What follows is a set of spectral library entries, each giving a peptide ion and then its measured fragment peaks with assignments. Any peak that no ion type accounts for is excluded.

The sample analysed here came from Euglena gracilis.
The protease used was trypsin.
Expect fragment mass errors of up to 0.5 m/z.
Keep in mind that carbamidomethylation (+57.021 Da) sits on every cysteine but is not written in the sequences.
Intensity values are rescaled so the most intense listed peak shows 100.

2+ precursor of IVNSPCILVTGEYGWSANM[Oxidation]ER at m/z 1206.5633
565.20 [24] <y4>
723.29 [100] <y6>
724.28 [53] <y6 iso1>
784.38 [51] <b7>
871.44 [32] <y15(2+)>
897.47 [43] <b8>
966.41 [25] <y8>
996.53 [25] <b9>
1097.58 [30] <b10>
1100.48 [58] <y19(2+)>
1129.46 [61] <y9>
1150.03 [68] <y20(2+)>
1315.55 [35] <y11>
1416.59 [44] <y12>
1446.73 [43] <b13>
1447.75 [24] <b13 iso1>
Estimated confidence: near certain

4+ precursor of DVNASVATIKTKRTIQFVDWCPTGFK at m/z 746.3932
329.11 [6] <b3>
400.15 [4] <b4>
549.27 [9] <y5>
862.11 [20] <y22(3+)>
885.79 [24] <y23(3+)>
895.39 [4] <y7>
917.80 [9] <y24-H2O(3+) or y24-NH3(3+)>
923.81 [100] <y24(3+)>
1010.42 [12] <y8>
Estimated confidence: near certain